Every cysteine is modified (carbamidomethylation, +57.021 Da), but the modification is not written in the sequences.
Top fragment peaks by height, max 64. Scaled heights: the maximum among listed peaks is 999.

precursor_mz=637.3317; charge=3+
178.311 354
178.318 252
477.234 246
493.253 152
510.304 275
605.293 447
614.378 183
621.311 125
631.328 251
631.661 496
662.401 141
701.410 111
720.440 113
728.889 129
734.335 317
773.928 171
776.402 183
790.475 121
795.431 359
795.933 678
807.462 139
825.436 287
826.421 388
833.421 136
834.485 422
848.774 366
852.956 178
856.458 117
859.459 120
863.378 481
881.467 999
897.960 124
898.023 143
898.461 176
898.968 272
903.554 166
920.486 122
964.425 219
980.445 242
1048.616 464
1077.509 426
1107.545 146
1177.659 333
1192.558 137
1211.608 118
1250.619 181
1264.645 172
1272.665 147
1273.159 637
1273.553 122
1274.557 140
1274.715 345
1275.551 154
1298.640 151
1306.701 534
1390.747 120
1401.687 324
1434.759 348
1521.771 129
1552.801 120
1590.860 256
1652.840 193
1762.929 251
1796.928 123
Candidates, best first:
1. EILHLPNLTEEQRNGF (confidence 99%)
Mods: none
Calculated mass: 1908.9694 Da
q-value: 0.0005
From protein: Immunoglobulin G-binding protein A (spa, P38507)
Protein's organism: Staphylococcus aureus
Neutral mass: 1908.973 Da
Residues the ladder does not order: E1-I2, L3-H4, L5-P6
Matched peaks:
493.253 → y4
621.311 → y5
980.445 → y8
477.234 → z4
605.293 → z5
734.335 → z6
863.378 → z7
964.425 → z8
1077.509 → z9
1401.687 → z12
826.421 → z14++
510.304 → c4
720.440 → c6
834.485 → c7
1048.616 → c9
1177.659 → c10
1306.701 → c11
1434.759 → c12
1590.860 → c13
795.933 → c13++
852.956 → c14++
881.467 → c15++
1762.929 → y15-H2O
1192.558 → z10+H
1652.840 → z14+H
631.328 → prec-H2O+++
631.661 → prec-NH3+++

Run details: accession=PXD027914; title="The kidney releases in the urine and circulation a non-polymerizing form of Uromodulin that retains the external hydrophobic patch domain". The material is from Homo sapiens. Digestion of the proteins employed chymotrypsin. The data were collected using EThcD fragmentation.